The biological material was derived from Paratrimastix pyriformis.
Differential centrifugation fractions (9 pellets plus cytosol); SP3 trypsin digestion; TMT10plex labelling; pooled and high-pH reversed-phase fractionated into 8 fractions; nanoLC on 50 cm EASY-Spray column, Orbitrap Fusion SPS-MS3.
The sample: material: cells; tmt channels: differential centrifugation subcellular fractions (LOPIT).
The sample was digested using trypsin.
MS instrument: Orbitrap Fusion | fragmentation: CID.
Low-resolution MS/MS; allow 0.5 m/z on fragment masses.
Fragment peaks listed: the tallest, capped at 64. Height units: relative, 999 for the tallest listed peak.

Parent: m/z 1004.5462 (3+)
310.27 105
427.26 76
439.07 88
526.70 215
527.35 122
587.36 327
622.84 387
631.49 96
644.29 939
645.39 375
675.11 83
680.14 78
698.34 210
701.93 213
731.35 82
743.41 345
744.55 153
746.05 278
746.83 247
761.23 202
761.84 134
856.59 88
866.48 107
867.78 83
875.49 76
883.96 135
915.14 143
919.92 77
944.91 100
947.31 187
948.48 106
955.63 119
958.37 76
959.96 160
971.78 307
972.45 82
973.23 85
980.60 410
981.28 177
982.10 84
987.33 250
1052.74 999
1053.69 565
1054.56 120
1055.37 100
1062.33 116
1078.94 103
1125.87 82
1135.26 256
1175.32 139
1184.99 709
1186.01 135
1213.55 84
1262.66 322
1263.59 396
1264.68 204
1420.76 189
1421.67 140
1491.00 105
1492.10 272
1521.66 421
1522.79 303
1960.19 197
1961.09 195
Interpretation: [+229.1629]-DESADSETVVSATPLDIPVIVGPNK[+229.1629]
Reliability: highly likely
Lower-ranked matches: none close
PTMs: a TMT 6/10/11-plex tag on the N-terminus and a TMT 6/10/11-plex tag on K25
Calculated monoisotopic mass: 3010.6116 Da
Error: +1.7 ppm
Explained intensity: 63%
Bonds covered: 9 of 24
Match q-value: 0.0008
Protein: Dolichyl-diphosphooligosaccharide--protein glycosyltransferase 48 kDa subunit (PAPYR_4005, A0ABQ8UM99)
Protein's organism: Paratrimastix pyriformis
Observed mass: 3010.617 Da
Cleavage: one end was not made by the enzyme
Peak identities: y8+ = 1052.74 | y4+ = 644.29 | b21++ = 1184.99 | y8+ M+1 = 1053.69 | b13+ = 1521.66 | b17++ = 980.60 | y4+ M+1 = 645.39 | y5+ = 743.41 | y3+ = 587.36 | b10+ = 1262.66 | b17-H2O++ = 971.78 | b13+ M+1 = 1522.79 | y12++ = 746.05 | b20++ = 1135.26 | b12-H2O++ = 701.93 | b13++ = 761.23 | b17+ = 1960.19 | b17+ M+1 = 1961.09 | b12+ = 1420.76 | y5+ M+1 = 744.55 | b16-H2O++ = 915.14 | b12+ M+1 = 1421.67 | y7+ = 955.63 | b15++ or y15-H2O++ = 866.48 | y12+ = 1491.00 | b19++ = 1078.94 | y6+ = 856.59 | b22++ = 1213.55 | y15++ = 875.49